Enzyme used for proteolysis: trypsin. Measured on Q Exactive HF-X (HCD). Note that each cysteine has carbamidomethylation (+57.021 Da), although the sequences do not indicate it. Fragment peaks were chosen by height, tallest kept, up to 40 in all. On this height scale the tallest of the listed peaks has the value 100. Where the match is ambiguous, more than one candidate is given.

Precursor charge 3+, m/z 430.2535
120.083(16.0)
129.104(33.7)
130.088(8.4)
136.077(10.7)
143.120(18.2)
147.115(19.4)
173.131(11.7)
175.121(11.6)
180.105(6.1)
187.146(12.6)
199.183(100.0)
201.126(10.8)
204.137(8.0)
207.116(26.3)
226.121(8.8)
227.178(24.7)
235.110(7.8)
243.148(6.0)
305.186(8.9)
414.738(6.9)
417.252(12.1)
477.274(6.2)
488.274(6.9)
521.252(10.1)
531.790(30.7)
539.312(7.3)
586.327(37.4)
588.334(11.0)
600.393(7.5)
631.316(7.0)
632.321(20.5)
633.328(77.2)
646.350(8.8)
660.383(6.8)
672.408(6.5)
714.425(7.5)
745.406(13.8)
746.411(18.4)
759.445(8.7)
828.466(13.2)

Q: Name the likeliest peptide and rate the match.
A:
  ILSFNKPEGGVK (confidence 0.99)

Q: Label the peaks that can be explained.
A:
120.083	imm F
129.104	y_1-18
130.088	y_1-17
147.115	y_1
173.131	int(LS-28)
199.183	a_2
201.126	int(LS)
207.116	int(SF-28)
227.178	b_2
235.110	int(SF)
243.148	int(NK)
414.738	y_8^2
488.274	y_9^2
531.790	y_10^2
586.327	y_6
588.334	y_11^2
714.425	y_7
828.466	y_8

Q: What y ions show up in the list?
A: y1, y6, y7, y8, y9, y10 and y11.